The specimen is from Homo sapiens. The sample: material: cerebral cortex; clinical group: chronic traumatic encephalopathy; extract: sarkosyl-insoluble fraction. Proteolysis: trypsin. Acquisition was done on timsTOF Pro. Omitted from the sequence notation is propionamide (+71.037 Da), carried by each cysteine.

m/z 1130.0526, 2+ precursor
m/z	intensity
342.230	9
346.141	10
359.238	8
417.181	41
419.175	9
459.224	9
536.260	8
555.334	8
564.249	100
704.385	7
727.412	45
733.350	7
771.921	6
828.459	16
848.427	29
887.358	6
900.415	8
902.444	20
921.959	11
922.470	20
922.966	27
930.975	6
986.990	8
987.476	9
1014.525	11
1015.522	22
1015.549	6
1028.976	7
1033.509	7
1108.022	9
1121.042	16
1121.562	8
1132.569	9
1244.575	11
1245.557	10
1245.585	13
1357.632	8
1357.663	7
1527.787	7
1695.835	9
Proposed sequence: CIEFPAGLIDDGETPEAAALR
Chance of being right: 0.90
Molecular formula: C98H155N25O34S
Calculated monoisotopic mass: 2258.0889 Da
Precursor mass error: +0.8 ppm
Share of listed intensity explained: 60%
Bond coverage: 8 of 20
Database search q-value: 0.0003
Taxon: Homo sapiens
Precursor neutral mass: 2258.091 Da
Order taken from the database: C1-E3, P5-L8, G12-E13, P15-A18, A19-R21
Explained peaks: 359.24 is y3, 727.41 is y7, 828.46 is y8, 1014.53 is y10, 1244.58 is y12, 1357.66 is y13, 848.43 is y17^2, 921.96 is y18^2, 417.18 is b3, 564.25 is b4, 902.44 is b8, 1015.52 is b9, 1245.59 is b11, 1121.04 is precursor-H2O^2